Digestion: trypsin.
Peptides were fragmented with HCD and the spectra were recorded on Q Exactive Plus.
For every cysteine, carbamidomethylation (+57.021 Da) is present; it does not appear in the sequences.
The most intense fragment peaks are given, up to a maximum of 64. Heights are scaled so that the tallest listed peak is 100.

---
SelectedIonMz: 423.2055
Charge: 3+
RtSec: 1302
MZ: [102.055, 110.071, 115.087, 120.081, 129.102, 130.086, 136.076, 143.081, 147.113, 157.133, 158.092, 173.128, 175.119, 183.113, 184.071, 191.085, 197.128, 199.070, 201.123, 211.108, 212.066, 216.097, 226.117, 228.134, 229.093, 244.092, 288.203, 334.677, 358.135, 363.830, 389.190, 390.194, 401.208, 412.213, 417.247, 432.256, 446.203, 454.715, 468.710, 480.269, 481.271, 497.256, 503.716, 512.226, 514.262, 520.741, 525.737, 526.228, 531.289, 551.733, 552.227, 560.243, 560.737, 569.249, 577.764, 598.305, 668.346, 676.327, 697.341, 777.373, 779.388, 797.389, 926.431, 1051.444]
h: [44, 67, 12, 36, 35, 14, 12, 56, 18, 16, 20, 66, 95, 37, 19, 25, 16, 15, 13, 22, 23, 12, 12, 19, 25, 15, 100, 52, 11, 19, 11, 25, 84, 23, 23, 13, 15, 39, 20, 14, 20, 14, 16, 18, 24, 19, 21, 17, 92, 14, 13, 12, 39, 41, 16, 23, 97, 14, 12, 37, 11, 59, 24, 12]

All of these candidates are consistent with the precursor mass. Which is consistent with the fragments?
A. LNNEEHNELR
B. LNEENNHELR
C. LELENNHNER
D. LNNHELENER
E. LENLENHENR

Pick A, LNNEEHNELR. Number of matched b and y ions: 11 for A, 8 for B, 2 for C, 5 for D and 2 for E.

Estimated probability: 99%
Peak labels:
- 102.055: immonium E
- 110.071: immonium H
- 158.092: y1-NH3
- 175.119: y1
- 211.108: b2-NH3
- 216.097: internal NE-CO
- 228.134: b2
- 229.093: internal NN
- 244.092: internal NE
- 288.203: y2
- 334.677: y5(2+)
- 358.135: internal NNE
- 390.194: y6-H2O(2+)
- 417.247: y3
- 454.715: y7-H2O(2+)
- 512.226: y8-NH3(2+)
- 514.262: y4-NH3
- 520.741: y8(2+)
- 531.289: y4
- 569.249: y9-NH3(2+)
- 577.764: y9(2+)
- 668.346: y5
- 797.389: y6
- 926.431: y7